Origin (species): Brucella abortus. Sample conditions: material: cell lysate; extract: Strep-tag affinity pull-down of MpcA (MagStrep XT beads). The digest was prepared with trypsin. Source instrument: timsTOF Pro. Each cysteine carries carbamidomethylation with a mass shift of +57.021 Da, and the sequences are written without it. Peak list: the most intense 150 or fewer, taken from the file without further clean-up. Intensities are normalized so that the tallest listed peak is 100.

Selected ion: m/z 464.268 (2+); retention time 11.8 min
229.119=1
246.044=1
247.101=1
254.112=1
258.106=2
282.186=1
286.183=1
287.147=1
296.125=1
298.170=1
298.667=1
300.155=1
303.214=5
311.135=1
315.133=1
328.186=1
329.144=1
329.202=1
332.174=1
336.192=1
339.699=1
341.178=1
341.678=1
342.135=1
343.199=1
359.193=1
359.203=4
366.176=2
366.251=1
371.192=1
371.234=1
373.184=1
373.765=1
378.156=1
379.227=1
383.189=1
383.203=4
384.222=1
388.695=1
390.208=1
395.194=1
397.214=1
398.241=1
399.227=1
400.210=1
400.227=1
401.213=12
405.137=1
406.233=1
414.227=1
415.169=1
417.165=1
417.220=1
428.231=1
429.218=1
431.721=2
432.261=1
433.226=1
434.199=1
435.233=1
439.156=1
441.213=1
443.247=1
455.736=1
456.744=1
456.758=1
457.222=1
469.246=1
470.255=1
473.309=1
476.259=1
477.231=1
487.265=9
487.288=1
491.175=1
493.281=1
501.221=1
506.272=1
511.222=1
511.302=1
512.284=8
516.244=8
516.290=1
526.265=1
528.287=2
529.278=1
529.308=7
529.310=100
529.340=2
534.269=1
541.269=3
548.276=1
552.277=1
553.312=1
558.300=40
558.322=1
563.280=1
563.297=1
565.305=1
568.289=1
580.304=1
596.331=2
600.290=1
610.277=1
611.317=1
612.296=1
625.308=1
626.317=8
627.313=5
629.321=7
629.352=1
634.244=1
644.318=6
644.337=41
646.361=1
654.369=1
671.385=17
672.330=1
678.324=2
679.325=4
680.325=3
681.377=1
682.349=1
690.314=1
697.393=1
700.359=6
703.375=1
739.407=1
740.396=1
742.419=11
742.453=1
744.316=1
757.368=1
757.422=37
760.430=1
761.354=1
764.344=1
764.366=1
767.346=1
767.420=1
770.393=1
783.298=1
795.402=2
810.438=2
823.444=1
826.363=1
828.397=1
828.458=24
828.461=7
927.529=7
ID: VAIDPERK
P(correct): 99%
Formula: C40H70N12O13
Calculated monoisotopic mass: 926.5185 Da
Explained intensity: 30%
Bond coverage: 6 of 7
Protein: Putative binding protein BruAb2_0648 (BruAb2_0648, Q577X5)
Position in protein: 126-133
Organism: Brucella abortus
Precursor neutral mass: 926.521 Da
Ion assignments:
644.34 → y5
757.42 → y6
828.46 → y7
512.28 → y4-NH3
529.31 → y4
927.53 → precursor
303.21 → y2
383.20 → int PER
810.44 → y7-H2O
739.41 → y6-H2O
300.16 → int AID
511.30 → y4-H2O
432.26 → y3
740.40 → y6-NH3
399.23 → b4
Likely also present: DAAIAQSPR (2+), giving b3 258.11, y3 359.20, b4 371.19, y4 487.27, y5 558.30, y6 671.39, y7 742.42